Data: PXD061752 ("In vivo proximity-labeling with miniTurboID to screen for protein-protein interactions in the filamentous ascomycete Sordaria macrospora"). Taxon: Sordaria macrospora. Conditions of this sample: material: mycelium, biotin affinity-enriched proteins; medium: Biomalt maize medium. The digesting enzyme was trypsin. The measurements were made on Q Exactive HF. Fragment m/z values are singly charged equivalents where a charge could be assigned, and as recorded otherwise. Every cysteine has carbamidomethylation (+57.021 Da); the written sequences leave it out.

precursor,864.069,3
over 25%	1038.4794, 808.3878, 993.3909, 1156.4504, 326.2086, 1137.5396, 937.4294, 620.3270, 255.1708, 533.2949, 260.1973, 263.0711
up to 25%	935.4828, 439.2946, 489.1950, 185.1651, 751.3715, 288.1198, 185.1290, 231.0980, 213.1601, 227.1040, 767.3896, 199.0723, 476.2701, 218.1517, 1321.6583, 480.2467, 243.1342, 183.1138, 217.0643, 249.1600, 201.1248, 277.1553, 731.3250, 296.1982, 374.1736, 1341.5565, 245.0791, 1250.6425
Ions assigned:
mz,ion
260.1973,y2 +LK
476.2701,y4 +SE
533.2949,y5 +G
620.3270,y6 +S
751.3715,y7 +M
808.3878,y8 +G
937.4294,y9 +E
1038.4794,y10 +T
1137.5396,y11 +V
1250.6425,y12 +L
1321.6583,y13 +A
263.0711,b2 +M[Oxidation]D
993.3909,b8
1156.4504,b9 +Y
199.0723,b2-CH4SO
183.1138,internal-VT-H2O
185.1290,internal-IA
185.1651,internal-LV-CO
201.1248,internal-VT
213.1601,internal-LV
227.1040,internal-PE
231.0980,internal-TE
243.1342,internal-LE
249.1600,internal-YI-CO
277.1553,internal-YI
288.1198,internal-TEG
374.1736,internal-PEF
489.1950,internal-DPEF
731.3250,internal-PEFDLE
Possible sequences:
* M[Oxidation]DPEFDLEYIALVTEGMSGSELK | near certain, 99%
Modifications: oxidation on M1
Chemical formula: C113H176N24O41S2
Calculated monoisotopic mass: 2589.1866 Da
Intensity explained: 80%
Cleavages seen: 14 of 22
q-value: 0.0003
From protein: AAA+ ATPase domain-containing protein (SMACR_01825, A0A8S9A5U2)
Protein positions: 309-331
Taxon: Sordaria macrospora